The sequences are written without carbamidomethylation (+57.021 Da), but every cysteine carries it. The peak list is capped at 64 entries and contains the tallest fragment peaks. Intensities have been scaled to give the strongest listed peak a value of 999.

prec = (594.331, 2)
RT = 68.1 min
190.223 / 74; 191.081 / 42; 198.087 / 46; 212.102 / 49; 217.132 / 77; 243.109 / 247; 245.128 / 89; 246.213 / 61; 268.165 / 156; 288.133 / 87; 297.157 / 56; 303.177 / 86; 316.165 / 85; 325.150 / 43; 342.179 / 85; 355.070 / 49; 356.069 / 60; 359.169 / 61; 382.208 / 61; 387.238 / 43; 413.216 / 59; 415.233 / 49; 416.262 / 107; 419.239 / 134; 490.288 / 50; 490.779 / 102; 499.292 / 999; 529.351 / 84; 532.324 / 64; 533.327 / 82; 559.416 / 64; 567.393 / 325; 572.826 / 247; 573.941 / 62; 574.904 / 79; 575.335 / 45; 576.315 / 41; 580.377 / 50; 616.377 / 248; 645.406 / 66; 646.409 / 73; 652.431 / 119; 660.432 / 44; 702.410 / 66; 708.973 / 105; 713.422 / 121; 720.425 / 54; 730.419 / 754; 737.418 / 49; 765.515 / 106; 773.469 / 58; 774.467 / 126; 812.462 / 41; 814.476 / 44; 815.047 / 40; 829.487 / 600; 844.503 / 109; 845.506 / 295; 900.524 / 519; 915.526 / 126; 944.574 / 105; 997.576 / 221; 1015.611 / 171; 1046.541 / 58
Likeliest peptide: (+43.01)-FPAVNSLIQR
Confidence: 99%
Competing matches: nothing close
Chemical formula: C53H86N16O15
Calculated monoisotopic mass: 1186.6459 Da
Explained intensity: 49%
Cleavages seen: 7 of 9
Observed mass: 1186.647 Da
Order taken from the database: S6-L7, Q9-R10
Assignments:
303.177	y2
416.262	y3
616.377	y5
730.419	y6
829.487	y7
900.524	y8
997.576	y9
499.292	y9(2+)
191.081	b1
288.133	b2
359.169	b3
812.462	y7-17
490.288	y9-18(2+)
490.779	y9-17(2+)
268.165	internal-PAV
382.208	internal-PAVN

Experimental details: Sample origin: Homo sapiens. Proteolysis was carried out with trypsin. The fragments were produced by HCD.